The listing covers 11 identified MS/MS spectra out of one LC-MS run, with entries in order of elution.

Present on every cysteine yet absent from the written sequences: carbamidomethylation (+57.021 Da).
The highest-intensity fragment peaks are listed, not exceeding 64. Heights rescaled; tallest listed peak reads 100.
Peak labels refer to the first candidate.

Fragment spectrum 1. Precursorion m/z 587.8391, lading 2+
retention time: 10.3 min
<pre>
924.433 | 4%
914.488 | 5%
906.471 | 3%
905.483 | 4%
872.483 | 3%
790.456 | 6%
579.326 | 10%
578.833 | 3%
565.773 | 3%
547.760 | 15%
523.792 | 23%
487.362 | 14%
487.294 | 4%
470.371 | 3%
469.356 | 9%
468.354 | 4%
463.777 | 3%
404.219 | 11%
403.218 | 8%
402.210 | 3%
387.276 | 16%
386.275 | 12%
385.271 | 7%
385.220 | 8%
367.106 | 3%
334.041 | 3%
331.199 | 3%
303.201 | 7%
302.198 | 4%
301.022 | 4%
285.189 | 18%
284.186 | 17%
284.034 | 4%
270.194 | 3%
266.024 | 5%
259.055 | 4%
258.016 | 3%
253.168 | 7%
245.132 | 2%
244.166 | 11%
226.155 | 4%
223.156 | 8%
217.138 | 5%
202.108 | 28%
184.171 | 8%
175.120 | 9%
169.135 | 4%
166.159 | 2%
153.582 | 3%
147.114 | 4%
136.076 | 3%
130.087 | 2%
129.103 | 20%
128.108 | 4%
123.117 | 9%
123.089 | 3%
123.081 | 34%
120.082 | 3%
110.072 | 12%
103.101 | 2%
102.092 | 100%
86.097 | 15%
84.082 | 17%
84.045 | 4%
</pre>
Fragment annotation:
- imm. K-NH3, 84.082
- imm. L/I, 86.097
- imm. F, 120.082
- y1-H2O, 129.103
- y1-NH3, 130.087
- y1, 147.114
- y2-H2O, 226.155
- y2, 244.166
- b2-NH3, 253.168
- b2, 270.194
- y3, 331.199
- b3, 385.220
- y5, 487.294
- prec-H2O++, 578.833
- prec-NH3++, 579.326
- y7, 790.456
- y8, 905.483
- b8-NH3, 914.488
Possible sequences:
1) IRDFRGVSPK (firm, 99%)

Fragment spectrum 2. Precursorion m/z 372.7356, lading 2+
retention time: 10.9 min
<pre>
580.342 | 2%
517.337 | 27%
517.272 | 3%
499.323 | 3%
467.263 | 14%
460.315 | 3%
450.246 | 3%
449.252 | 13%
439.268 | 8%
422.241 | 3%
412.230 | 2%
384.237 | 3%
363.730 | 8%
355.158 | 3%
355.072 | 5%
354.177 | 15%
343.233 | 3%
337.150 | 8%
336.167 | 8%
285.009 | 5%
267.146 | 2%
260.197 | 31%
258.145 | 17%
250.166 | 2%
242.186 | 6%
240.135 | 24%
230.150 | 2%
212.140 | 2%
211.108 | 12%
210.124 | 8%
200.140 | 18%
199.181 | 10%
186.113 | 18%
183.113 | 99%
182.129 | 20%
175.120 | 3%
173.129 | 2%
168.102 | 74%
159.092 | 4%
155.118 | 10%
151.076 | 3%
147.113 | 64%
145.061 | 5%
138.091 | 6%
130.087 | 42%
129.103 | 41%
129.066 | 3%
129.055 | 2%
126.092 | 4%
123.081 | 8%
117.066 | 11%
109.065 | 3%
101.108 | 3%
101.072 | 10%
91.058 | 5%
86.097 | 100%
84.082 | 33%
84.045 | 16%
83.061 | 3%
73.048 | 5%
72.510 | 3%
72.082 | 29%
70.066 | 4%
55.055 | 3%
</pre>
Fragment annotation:
- imm. V, 72.082
- imm. Q-NH3, 84.045
- imm. K-NH3, 84.082
- imm. L/I, 86.097
- a1, 101.072
- imm. K, 101.108
- int GS-CO, 117.066
- y1-H2O, 129.103
- y1-NH3, 130.087
- int GS, 145.061
- y1, 147.113
- a2, 200.140
- b2-H2O, 210.124
- b2-NH3, 211.108
- int GSI-H2O, 240.135
- y2-H2O, 242.186
- y5-H2O++, 250.166
- int GSI, 258.145
- y2, 260.197
- b3-H2O, 267.146
- b4-H2O, 354.177
- b4-NH3, 355.158
- prec-H2O++, 363.730
- y4, 460.315
- b5-H2O, 467.263
- y5-H2O, 499.323
- y5, 517.337
- b6-H2O, 580.342
Possible sequences:
1) QVGSILK (firm, 98%)

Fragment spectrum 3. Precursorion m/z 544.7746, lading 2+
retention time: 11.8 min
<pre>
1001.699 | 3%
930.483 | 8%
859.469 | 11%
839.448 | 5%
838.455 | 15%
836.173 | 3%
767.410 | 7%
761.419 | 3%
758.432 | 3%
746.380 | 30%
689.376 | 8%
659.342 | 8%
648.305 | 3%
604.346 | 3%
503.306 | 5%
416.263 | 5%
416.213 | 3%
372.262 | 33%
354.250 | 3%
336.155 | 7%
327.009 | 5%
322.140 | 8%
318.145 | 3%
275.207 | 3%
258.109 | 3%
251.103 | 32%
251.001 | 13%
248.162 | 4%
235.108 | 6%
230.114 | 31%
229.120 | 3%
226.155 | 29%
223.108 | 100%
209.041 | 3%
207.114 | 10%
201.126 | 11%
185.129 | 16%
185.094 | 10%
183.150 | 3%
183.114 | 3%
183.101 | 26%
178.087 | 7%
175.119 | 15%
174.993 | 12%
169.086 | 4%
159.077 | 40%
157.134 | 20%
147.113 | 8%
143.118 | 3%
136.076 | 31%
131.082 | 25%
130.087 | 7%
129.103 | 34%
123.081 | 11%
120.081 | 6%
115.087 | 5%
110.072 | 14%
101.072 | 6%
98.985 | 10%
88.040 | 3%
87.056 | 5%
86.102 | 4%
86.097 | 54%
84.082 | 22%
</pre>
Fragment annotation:
- imm. K-NH3, 84.082
- y1-H2O, 129.103
- y1-NH3, 130.087
- imm. Y, 136.076
- y1, 147.113
- a2, 223.108
- b2, 251.103
- y2, 275.207
- int AYT-H2O, 318.145
- b3, 322.140
- int AYT, 336.155
- y3-H2O, 354.250
- y3, 372.262
- y4, 503.306
- y5, 604.346
- y6, 767.410
- y7, 838.455
Possible sequences:
1) SYAYTMPKK (good, 90%)

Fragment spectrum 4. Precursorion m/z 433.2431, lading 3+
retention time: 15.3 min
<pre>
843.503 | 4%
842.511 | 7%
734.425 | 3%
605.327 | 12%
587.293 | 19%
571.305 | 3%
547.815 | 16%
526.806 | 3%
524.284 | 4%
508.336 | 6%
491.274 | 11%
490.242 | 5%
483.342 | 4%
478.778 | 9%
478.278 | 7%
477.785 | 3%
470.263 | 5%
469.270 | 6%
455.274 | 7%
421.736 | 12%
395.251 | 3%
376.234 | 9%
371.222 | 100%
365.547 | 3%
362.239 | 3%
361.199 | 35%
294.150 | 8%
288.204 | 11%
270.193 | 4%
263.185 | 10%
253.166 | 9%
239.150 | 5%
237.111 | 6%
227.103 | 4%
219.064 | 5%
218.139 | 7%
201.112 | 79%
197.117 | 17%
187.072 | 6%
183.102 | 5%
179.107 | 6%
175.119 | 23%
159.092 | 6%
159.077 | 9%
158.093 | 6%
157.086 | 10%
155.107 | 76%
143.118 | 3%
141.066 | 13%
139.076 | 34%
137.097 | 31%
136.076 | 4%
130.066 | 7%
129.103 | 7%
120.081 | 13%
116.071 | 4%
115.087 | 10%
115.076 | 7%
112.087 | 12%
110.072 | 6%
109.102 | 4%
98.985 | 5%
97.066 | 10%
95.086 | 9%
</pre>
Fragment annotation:
- imm. R-NH3, 112.087
- y1-NH3, 158.093
- a2, 159.077
- imm. W, 159.092
- y1, 175.119
- b2, 187.072
- y3-NH3++, 237.111
- y4++, 294.150
- y2, 361.199
- y8+++, 371.222
- y6++, 421.736
- b8++, 469.270
- y3, 490.242
- y7-NH3++, 491.274
- y8-NH3++, 547.815
- y4, 587.293
- y9-NH3++, 605.327
Possible sequences:
1) ADLRVRPEWR (firm, 99%)

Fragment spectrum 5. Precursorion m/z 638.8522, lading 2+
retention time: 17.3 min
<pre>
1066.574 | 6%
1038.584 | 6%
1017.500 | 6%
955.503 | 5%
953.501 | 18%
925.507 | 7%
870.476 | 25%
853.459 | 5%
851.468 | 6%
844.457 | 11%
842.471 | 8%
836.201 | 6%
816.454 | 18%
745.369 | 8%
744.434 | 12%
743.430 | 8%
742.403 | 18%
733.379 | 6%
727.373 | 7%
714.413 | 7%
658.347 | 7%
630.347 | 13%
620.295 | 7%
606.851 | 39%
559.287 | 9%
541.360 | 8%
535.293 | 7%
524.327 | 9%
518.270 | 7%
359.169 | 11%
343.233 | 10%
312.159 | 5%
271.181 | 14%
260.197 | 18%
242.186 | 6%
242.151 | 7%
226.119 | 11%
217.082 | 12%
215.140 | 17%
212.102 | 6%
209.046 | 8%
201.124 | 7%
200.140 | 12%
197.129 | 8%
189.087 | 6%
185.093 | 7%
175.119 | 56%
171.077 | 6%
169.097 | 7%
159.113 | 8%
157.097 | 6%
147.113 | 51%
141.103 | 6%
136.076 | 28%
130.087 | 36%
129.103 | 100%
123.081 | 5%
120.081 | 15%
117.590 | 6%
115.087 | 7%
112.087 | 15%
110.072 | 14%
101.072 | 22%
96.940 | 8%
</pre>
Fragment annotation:
- imm. Q, 101.072
- imm. R-NH3, 112.087
- y1-H2O, 129.103
- y1-NH3, 130.087
- y1, 147.113
- a2, 215.140
- y2-H2O, 242.186
- y2, 260.197
- y3-CH4SO, 343.233
- y4-NH3, 518.270
- y4, 535.293
- prec-CH4SO++, 606.851
- prec-NH3++, 630.347
- a6, 714.413
- b6, 742.403
- a7, 842.471
- b7, 870.476
- b8-CH4SO, 953.501
- b8, 1017.500
Possible sequences:
1) ELRETLQM[+15.9949]LK (good, 90%)
Apparently also in the isolation window: RSDISVSVPSNTEPLRR, 3+, precursor 638.35. Ions: y1 175.119, b3 359.169, y4 541.360, b5 559.287, b8 844.457

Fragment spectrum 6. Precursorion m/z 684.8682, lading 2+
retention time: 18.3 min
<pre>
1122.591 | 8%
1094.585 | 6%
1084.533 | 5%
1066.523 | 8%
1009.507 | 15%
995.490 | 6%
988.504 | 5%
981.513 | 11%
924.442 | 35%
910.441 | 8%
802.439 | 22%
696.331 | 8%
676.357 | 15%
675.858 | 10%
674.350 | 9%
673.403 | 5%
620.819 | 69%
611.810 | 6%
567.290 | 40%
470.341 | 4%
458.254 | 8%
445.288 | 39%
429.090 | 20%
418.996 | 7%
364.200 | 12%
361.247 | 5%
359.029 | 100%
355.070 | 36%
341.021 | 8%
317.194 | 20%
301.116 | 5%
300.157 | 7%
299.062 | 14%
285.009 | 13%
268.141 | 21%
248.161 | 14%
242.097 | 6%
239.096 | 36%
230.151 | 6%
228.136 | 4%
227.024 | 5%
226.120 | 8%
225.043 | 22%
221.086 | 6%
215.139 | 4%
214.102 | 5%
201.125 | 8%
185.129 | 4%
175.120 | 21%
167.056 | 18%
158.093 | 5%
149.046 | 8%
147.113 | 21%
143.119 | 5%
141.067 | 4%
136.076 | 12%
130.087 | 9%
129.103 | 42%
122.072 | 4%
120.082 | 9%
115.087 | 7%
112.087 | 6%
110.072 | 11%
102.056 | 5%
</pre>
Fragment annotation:
- imm. E, 102.056
- imm. R-NH3, 112.087
- y1-H2O, 129.103
- y1-NH3, 130.087
- y1, 147.113
- b2, 268.141
- int LAD, 300.157
- b3-NH3, 364.200
- y4, 445.288
- b5, 567.290
- b11++, 611.810
- y6, 673.403
- prec-H2O++, 675.858
- prec-NH3++, 676.357
- b6, 696.331
- y7, 802.439
- b8, 924.442
- y9, 988.504
- b9, 995.490
- b10, 1066.523
Possible sequences:
1) [-17.0265]-QRLADELDAARK (firm, 99%)
Apparently also in the isolation window: LYREGSFGVITK, 2+, precursor 685.38. Ions: y2 248.161, y3 361.247, b8 910.441, b9 1009.507, b10 1122.591

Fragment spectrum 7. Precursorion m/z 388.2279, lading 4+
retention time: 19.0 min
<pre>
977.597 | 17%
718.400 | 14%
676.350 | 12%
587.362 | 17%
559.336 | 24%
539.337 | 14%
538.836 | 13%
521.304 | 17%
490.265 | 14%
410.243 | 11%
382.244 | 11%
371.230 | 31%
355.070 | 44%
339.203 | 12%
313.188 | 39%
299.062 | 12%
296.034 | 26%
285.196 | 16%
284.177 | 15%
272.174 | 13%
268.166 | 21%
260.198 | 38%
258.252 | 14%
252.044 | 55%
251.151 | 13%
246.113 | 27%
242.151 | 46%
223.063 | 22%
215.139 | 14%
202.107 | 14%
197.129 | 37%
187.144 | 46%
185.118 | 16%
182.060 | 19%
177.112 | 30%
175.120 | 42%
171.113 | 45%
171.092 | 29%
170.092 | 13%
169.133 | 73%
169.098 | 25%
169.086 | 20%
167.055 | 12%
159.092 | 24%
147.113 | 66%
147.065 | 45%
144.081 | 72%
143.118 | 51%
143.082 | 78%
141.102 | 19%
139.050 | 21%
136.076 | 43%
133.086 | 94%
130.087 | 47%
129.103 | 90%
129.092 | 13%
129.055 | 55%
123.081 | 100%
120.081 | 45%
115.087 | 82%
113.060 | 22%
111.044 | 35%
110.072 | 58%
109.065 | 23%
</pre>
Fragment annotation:
- imm. H, 110.072
- y1-H2O, 129.103
- y1-NH3, 130.087
- a2, 143.118
- y1, 147.113
- b2, 171.113
- b3, 242.151
- y2, 260.198
- b4, 313.188
- a5, 382.244
- b5, 410.243
- y8++, 521.304
- y8-CH4SO, 977.597
Possible sequences:
1) VAAAPVM[+15.9949]LDRLHLK (firm, 99%)

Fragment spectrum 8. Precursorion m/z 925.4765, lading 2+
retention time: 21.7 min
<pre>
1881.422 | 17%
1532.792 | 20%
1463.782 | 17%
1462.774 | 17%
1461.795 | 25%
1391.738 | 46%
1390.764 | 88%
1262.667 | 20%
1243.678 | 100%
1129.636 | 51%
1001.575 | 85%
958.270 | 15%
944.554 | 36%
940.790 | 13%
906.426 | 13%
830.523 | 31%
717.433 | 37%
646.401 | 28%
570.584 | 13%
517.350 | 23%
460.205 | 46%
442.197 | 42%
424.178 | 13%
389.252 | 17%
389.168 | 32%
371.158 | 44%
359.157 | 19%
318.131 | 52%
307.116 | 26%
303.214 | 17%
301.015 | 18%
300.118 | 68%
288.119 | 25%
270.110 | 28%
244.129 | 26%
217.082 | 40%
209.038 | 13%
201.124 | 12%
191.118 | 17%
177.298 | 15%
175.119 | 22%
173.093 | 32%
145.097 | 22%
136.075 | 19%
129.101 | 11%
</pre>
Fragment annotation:
- y1-H2O, 129.101
- int TA-CO, 145.097
- int TA, 173.093
- b2, 217.082
- int TAA, 244.129
- int DTA-H2O, 270.110
- int DTA, 288.119
- b3-H2O, 300.118
- y2, 303.214
- b3, 318.131
- int DTAA, 359.157
- b4-H2O, 371.158
- b4, 389.168
- b5-H2O, 442.197
- b5, 460.205
- y4, 517.350
- y6, 717.433
- y8, 944.554
- y9, 1001.575
- y10, 1129.636
- y11, 1243.678
- y12, 1390.764
- y13, 1461.795
Possible sequences:
1) TDTAAFNQGNLAETLRK (firm, 99%)

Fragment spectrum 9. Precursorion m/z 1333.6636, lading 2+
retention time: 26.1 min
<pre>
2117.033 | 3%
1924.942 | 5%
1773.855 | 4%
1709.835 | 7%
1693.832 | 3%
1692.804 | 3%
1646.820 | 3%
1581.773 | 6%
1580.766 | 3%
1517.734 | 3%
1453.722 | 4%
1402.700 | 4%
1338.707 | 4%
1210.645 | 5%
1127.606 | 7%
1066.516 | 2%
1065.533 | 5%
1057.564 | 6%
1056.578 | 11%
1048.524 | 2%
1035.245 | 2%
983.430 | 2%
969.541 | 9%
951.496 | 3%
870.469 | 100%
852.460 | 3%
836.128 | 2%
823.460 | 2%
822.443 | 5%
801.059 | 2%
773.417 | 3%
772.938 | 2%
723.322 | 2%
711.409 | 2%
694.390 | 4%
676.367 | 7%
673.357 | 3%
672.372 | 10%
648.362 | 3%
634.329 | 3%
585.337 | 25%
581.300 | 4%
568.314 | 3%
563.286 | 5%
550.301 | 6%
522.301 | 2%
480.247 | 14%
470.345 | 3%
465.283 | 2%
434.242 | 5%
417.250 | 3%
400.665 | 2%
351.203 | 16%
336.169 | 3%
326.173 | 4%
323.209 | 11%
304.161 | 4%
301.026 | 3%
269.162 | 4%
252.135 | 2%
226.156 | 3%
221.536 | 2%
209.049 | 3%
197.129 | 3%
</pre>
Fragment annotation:
- int PV, 197.129
- int PGP, 252.135
- y2, 304.161
- int PVE, 326.173
- b5-H2O, 336.169
- int PGPV, 351.203
- y3, 417.250
- int PGPVE, 480.247
- b7, 550.301
- y5-NH3, 568.314
- y5, 585.337
- y6, 672.372
- y7, 773.417
- y8-H2O, 852.460
- y8, 870.469
- y9, 969.541
- y10, 1056.578
- y11, 1127.606
- y12-CH4SO, 1210.645
- y13-CH4SO, 1338.707
- y13, 1402.700
- y14, 1517.734
- y16, 1773.855
- y19, 2117.033
Possible sequences:
1) AGAPGPVETIQQDQM[+15.9949]ASVPTSPAIER (firm, 99%)

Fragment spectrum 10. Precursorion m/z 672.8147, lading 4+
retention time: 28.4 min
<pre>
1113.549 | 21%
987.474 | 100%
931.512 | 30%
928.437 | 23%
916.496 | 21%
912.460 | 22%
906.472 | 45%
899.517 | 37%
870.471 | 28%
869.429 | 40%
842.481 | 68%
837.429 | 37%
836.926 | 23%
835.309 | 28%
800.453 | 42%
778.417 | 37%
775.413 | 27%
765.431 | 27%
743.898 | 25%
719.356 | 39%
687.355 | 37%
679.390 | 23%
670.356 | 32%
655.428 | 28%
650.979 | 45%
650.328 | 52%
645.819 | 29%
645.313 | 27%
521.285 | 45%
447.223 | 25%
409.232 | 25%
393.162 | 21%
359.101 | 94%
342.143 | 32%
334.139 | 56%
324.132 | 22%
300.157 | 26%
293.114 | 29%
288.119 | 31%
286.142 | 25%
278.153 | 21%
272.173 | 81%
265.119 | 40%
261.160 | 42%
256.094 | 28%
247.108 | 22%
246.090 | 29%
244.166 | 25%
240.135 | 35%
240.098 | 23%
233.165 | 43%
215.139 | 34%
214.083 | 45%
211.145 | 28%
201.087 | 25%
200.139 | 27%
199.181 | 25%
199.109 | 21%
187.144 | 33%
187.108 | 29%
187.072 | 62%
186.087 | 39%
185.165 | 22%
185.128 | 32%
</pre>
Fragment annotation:
- b3, 288.119
- y5, 521.285
- y11++, 645.819
- y6, 650.328
- y12-CH4SO++, 687.355
- y12++, 719.356
- y7, 778.417
- b8-H2O, 835.309
- y10-CH4SO, 1113.549
Possible sequences:
1) TGEYEDGTVGEIFLDM[+15.9949]HKEGAAFR (good, 90%)

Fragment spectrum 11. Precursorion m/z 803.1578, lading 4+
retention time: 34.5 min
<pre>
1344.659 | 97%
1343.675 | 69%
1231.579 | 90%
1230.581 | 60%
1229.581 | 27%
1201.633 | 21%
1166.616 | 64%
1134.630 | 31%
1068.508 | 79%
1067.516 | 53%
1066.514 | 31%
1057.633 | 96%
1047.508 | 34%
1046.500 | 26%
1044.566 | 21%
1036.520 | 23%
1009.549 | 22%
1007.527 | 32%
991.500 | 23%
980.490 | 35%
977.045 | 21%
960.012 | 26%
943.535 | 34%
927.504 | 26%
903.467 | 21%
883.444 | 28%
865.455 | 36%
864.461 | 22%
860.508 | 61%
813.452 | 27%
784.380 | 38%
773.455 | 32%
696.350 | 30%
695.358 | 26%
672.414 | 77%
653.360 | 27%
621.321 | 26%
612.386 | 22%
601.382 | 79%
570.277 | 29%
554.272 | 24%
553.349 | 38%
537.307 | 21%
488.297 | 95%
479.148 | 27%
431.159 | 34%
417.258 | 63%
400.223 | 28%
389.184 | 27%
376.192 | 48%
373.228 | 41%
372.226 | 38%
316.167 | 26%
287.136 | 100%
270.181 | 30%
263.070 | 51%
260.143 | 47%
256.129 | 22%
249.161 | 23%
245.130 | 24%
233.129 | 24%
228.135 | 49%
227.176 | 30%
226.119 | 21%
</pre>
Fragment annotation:
- int VGA, 228.135
- b3, 287.136
- int PFA, 316.167
- a4, 372.226
- int GALM[+15.9949], 389.184
- b4, 400.223
- y4, 417.258
- int M[+15.9949]DTD, 479.148
- y5, 488.297
- y6, 601.382
- y7, 672.414
- y8, 773.455
- y9, 860.508
- y10-CH4SO, 943.535
- y10, 1007.527
- y21++, 1044.566
- y23-CH4SO++, 1134.630
- y23++, 1166.616
Possible sequences:
1) TANIM[+15.9949]DTDPFAVLDREGVGALM[+15.9949]STAIAGGRK (good, 90%)

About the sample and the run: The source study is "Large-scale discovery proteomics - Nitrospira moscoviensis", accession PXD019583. Sample origin: Nitrospira moscoviensis. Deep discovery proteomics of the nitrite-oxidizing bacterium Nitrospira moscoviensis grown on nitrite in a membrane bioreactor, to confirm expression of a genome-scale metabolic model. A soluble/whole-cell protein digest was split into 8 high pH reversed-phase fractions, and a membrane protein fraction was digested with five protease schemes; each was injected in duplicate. Sample details: strain: M-1; genome: NZ_CP011801.1; material: cells; medium: NOB mineral salts medium with nitrite; setting: membrane bioreactor, steady state; extract: membrane protein fraction (DDM solubilised). Protein digestion was performed with trypsin. The measurements were made on Q Exactive.